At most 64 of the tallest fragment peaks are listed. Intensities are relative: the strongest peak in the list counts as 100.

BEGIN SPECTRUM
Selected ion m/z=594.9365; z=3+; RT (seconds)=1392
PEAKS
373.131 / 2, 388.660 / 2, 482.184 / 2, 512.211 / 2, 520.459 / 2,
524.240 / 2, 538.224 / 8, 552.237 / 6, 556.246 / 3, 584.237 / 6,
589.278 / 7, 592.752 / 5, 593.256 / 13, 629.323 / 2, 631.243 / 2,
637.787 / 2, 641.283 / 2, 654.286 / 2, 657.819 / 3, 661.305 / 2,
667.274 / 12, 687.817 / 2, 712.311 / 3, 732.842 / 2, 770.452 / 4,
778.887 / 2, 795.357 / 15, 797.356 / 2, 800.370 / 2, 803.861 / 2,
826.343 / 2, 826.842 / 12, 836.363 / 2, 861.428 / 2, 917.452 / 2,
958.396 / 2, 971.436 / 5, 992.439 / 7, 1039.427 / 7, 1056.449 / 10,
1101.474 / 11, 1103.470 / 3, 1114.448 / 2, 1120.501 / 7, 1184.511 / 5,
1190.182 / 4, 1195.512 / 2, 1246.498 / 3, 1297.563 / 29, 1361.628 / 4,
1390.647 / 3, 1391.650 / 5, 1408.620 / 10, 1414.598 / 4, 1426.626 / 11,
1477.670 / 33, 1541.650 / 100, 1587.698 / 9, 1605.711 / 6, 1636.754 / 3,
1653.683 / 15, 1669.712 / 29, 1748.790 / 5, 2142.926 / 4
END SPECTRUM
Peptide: LQDEIQNM(ox)KEEM(diox)AR
Probability: 85%
Other contenders: something unlisted (15%)
Explained intensity: 59%
Bonds covered: 10 of 13
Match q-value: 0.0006
Protein match: Vimentin (VIM, P08670)
Residues: 365-378
Organism: Homo sapiens
Order not fixed by the main ion series: N7-M8, M12-R14
Labelled peaks: 538.224 (y4), 667.274 (y5), 795.357 (y6), 1056.449 (y8), 1184.511 (y9), 592.752 (y9²⁺), 1297.563 (y10), 1426.626 (y11), 1541.650 (y12), 1669.712 (y13), 687.817 (b11²⁺), 992.439 (y8-CH4SO), 1039.427 (y8-NH3), 1120.501 (y9-CH4SO), 584.237 (y9-NH3²⁺), 1408.620 (y11-H2O), 1605.711 (y13-CH4SO), 826.343 (y13-H2O²⁺), 826.842 (y13-NH3²⁺)

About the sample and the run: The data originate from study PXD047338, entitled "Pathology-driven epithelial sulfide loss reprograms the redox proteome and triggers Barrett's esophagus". The sample was obtained from Homo sapiens. Proteins were proteolysed with trypsin. Measured on timsTOF Pro 2.